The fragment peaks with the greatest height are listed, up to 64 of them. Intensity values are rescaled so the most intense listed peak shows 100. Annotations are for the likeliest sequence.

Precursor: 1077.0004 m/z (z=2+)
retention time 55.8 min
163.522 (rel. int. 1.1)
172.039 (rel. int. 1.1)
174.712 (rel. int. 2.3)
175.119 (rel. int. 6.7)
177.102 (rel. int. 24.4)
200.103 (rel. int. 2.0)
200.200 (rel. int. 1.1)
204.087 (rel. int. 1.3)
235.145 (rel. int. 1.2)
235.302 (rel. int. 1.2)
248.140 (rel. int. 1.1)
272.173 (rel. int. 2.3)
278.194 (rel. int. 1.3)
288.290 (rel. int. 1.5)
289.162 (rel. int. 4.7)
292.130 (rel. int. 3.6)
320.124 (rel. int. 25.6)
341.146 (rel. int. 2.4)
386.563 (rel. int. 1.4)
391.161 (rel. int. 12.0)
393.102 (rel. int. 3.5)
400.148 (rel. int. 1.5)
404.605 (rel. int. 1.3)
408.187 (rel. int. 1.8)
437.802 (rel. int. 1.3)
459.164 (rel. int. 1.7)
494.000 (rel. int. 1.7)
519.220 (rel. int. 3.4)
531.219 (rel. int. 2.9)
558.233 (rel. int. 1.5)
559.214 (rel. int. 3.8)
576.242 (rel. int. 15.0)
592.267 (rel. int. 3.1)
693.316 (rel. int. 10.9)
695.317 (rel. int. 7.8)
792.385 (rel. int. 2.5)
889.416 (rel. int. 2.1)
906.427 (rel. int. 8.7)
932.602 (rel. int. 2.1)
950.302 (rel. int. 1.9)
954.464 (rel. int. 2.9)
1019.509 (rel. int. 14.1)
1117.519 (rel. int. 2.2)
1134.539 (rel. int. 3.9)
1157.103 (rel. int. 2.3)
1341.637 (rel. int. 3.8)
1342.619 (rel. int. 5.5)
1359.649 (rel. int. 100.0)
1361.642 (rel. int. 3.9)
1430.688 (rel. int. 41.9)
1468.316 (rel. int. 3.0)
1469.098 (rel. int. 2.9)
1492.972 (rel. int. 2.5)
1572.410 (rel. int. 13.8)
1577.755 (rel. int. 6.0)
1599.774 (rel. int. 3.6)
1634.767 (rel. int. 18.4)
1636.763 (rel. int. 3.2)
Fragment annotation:
175.119: y1
177.102: a1
200.103: int AQ
289.162: y2
292.130: a2
320.124: b2
341.146: int PQD
391.161: b3
519.220: b4
558.233: b5-H2O
559.214: b5-NH3
576.242: b5
592.267: y5
693.316: y6
792.385: y7
906.427: y8
1019.509: y9
1117.519: y10-NH3
1134.539: y10
1341.637: y12-H2O
1342.619: y12-NH3
1359.649: y12
1430.688: y13
1577.755: y14
1634.767: y15
Putative IDs: {"(cam)-FDAQGFAPQDINVTSSENR": 0.70, "something else": 0.30}
Neutral mass: 2151.986 Da

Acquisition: In terms of species, the sample is from Schistosoma mansoni. Enzyme used for proteolysis: trypsin.